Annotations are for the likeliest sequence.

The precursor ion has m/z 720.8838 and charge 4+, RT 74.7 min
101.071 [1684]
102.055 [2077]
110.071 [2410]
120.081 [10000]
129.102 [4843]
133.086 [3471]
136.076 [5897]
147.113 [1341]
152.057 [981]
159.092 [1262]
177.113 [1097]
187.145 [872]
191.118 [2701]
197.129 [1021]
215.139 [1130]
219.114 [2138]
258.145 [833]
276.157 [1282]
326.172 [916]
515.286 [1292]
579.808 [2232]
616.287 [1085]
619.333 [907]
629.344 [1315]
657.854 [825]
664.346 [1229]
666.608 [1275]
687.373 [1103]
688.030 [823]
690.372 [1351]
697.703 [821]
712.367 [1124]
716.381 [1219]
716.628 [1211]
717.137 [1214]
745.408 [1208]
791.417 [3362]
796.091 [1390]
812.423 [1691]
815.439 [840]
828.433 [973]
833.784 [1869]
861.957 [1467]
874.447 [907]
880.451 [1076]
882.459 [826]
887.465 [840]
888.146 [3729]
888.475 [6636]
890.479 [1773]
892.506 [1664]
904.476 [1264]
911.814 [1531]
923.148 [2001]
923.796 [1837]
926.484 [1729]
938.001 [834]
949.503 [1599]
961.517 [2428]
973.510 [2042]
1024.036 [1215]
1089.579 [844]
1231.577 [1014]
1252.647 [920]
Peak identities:
F immonium	120.081
y23+++ isotope	888.475
Y immonium	136.076
y1-H2O+	129.102
y23+++	888.146
y7+	791.417
a2+	191.118
y9+	961.517
H immonium	110.071
b10++	579.808
b2+	219.114
E immonium	102.055
y22+++	833.784
y8+	890.479
y16++	926.484
y14++	812.423
Q immonium	101.071
b8+	892.506
y24+++	911.814
y15++	861.957
y21+++	796.091
y6+	690.372
y1+	147.113
b11++	629.344
b9++	515.286
y2+	276.157
W immonium	159.092
b17+++	664.346
prec-H2O++++	716.381
prec-NH3++++	716.628
int(TL)	215.139
int(TL-H2O)	197.129
y11+	1252.647
y5+	619.333
int(TL-CO)	187.145
y10+	1089.579
b15-H2O++	887.465
y2-H2O+	258.145
b12++	657.854
First choice: FAYLGRLAHEVGWKYQAVTATLEEK
Conf.: very strong, 99%
Formula: C134H202N34O37; Monoisotopic mass: 2879.4970 Da; Error: +3.1 ppm; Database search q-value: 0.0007; Measured neutral mass: 2879.506 Da

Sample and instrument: Taxonomy: Homo sapiens. Sample details: genotype: PCSK1 and PCSK2 double knockout. The protease here was trypsin. Analysis was carried out on Orbitrap Exploris 480.